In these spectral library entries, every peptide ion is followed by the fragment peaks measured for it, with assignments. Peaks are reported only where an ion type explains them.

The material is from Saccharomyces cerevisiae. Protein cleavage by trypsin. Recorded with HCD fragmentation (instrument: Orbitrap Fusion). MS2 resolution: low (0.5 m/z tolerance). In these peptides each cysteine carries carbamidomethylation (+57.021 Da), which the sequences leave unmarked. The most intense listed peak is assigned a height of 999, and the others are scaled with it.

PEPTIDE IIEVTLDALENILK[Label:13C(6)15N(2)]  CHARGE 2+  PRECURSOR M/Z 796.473
137.0 <60> (y1-H2O)
155.1 <100> (y1)
199.2 <999> (a2)
227.1 <660> (b2)
268.1 <109> (y2)
328.1 <37> (a3)
338.3 <38> (b3-H2O)
356.2 <530> (b3)
357.2 <186> (b3 13C)
427.3 <88> (a4)
455.2 <63> (b4)
495.3 <159> (y4)
528.4 <38> (a5)
538.3 <56> (b5-H2O)
539.3 <56> (b5-NH3)
556.2 <74> (b5)
624.3 <119> (y5)
625.4 <57> (y5 13C)
737.4 <108> (y6)
738.4 <49> (y6 13C)
808.5 <166> (y7)
809.4 <87> (y7 13C)
923.5 <331> (y8)
924.5 <246> (y8 13C)
1036.6 <216> (y9)
1137.6 <348> (y10)
1138.6 <302> (y10 13C)
Assignment confidence: 99%